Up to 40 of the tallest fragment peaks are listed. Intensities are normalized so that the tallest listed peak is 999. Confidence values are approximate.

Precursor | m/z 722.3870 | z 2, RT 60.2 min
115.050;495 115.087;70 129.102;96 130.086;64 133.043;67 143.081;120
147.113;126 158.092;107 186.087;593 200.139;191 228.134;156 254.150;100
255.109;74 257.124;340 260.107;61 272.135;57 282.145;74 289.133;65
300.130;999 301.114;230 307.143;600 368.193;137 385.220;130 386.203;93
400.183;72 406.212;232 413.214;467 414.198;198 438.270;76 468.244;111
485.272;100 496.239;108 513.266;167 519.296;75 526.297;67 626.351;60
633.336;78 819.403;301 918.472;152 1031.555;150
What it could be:
- (+43.01)-AANILVGENLVC(+57.02)K (confidence 99%)
Mods: carbamylation on the N-terminus and carbamidomethylation on C12 | Chemical formula: C61H106N18O20S | Calculated monoisotopic mass: 1442.7551 Da | Precursor neutral mass: 1442.759 Da | Order taken from the database: G7-E8
Assigned peaks:
115.050;495[b1] 115.087;70[?] 129.102;96[y1-H2O] 130.086;64[y1-NH3] 133.043;67[C(cam) immonium] 143.081;120[?]
147.113;126[y1] 158.092;107[a2] 186.087;593[b2] 200.139;191[internal-NI-CO] 228.134;156[internal-NI] 254.150;100[?]
255.109;74[?] 257.124;340[?] 260.107;61[internal-VC(+57.02)] 272.135;57[a3] 282.145;74[?] 289.133;65[y2-H2O]
300.130;999[b3] 301.114;230[internal-GEN] 307.143;600[y2] 368.193;137[?] 385.220;130[a4] 386.203;93[?]
400.183;72[internal-VGEN] 406.212;232[y3] 413.214;467[b4] 414.198;198[internal-GENL] 438.270;76[?] 468.244;111[?]
485.272;100[?] 496.239;108[?] 513.266;167[?] 519.296;75[y4] 526.297;67[b5] 626.351;60[?]
633.336;78[y5] 819.403;301[y7] 918.472;152[y8] 1031.555;150[y9]

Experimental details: The sample comes from Homo sapiens. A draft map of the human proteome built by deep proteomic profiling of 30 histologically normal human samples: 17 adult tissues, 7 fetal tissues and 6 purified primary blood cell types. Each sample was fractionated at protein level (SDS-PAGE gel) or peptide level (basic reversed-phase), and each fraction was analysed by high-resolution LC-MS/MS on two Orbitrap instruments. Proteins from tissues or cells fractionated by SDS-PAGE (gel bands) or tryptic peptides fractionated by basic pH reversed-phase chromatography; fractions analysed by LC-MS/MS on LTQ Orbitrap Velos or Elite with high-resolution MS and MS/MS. Sample conditions: clinical group: histologically normal; time: adult; material: platelets; extract: basic reversed-phase peptide fractionation; method: basic reversed-phase fractionation, LTQ Orbitrap Velos; fraction: 24. Digested with trypsin. The peptide ions were fragmented by HCD.